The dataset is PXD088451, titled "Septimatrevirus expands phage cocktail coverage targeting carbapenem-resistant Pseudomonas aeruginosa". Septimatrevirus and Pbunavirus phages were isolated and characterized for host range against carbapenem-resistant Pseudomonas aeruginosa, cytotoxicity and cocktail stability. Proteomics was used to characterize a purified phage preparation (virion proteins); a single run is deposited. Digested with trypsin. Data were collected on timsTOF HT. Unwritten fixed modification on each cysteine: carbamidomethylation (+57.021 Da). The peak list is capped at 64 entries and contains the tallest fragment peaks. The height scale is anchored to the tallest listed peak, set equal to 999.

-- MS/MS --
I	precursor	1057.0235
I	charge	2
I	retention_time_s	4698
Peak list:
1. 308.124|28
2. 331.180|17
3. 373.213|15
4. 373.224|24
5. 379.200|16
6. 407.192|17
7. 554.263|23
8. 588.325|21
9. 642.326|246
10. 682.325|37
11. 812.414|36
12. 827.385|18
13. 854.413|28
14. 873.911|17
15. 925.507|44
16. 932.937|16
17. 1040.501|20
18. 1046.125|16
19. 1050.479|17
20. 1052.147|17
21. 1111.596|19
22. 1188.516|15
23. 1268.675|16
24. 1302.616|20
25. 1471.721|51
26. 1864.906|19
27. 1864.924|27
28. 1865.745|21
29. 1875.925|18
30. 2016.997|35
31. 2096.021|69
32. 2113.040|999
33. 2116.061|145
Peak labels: 373.224 is y3 +PTR, 642.326 is y6 +PGD, 812.414 is y8 +GL, 925.507 is y9 +L, 1268.675 is y13, 308.124 is b3 +SYG, 407.192 is b4 +V, 554.263 is b5 +F, 682.325 is b6 +Q, 1188.516 is b11, 1471.721 is b14 +LGL, 827.385 is b7-18, 379.200 is a4, 2113.040 is prec
Call: SYGVFQYSAGQLGLPGDPTR (90%)
Molecular formula: C95H141N25O30
Theoretical neutral mass: 2112.0276 Da
Mass error: +2.3 ppm
Explained intensity: 74%
Bond coverage: 9 of 19
Source protein: Virion protein (A0A6M4B745)
Position in protein: 23-42
Precursor neutral mass: 2112.032 Da
Order taken from the database: S1-G3, S8-Q11, G13-L14, P15-D17, P18-R20